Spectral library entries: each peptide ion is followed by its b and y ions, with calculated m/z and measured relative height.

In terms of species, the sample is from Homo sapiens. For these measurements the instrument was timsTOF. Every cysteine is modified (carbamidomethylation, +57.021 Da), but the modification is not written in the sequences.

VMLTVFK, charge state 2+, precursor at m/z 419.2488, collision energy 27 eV
294.181,0.61 [y2]
445.248,0.84 [b4]
494.297,0.66 [y4]
607.381,1.00 [y5]
738.422,0.83 [y6]

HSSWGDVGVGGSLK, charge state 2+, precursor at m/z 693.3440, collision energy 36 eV
225.098,0.86 [b2]
404.250,0.58 [y4]
461.272,0.12 [y5]
560.340,0.70 [y6]
617.362,0.60 [y7]
670.258,1.00 [b6]
716.430,0.64 [y8]
826.348,0.73 [b8]
888.479,0.26 [y10]
1039.459,0.28 [b11]
1074.558,0.84 [y11]
1126.491,0.64 [b12]
1161.590,0.32 [y12]

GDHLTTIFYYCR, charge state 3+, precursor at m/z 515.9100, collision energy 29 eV
335.150,0.92 [y2]
423.199,0.78 [b4]
498.213,1.00 [y3]
524.246,0.59 [b5]
625.294,0.53 [b6]
661.276,0.58 [y4]
738.378,0.75 [b7]
808.345,0.38 [y5]
885.446,0.61 [b8]

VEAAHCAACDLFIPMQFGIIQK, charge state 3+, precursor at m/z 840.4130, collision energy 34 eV
388.255,0.44 [y3]
501.340,0.40 [y4]
531.294,1.00 [y9^2+]
543.211,0.68 [b10^2+]
558.361,0.94 [y5]
587.836,0.82 [y10^2+]
599.753,0.88 [b11^2+]
673.287,0.64 [b12^2+]
729.829,0.67 [b13^2+]
775.426,0.59 [y13^2+]
810.356,0.32 [b8]
833.488,0.23 [y7]
970.387,0.67 [b9]
1061.581,0.30 [y9]
1198.498,0.40 [b11]
1345.566,0.07 [b12]
1458.650,0.58 [b13]

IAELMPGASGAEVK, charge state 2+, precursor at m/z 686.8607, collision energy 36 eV
314.171,0.20 [b3]
427.255,0.26 [b4]
446.261,0.05 [y4]
503.282,0.09 [y5]
558.296,0.11 [b5]
590.314,0.11 [y6]
655.348,0.05 [b6]
661.352,0.14 [y7]
718.373,0.14 [y8]
783.407,0.05 [b8]
815.426,1.00 [y9]
946.466,0.31 [y10]
1059.550,0.08 [y11]
1127.540,0.06 [b12]
1188.593,0.06 [y12]
1259.630,0.07 [y13]

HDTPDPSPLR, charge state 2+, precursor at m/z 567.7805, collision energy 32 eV
253.093,0.43 [b2]
354.141,1.00 [b3]
385.256,0.44 [y3]
472.288,0.27 [y4]
566.221,0.09 [b5]
569.341,0.58 [y5]
750.305,0.30 [b7]
781.420,0.32 [y7]
882.468,0.23 [y8]
960.442,0.32 [b9]
997.495,0.15 [y9]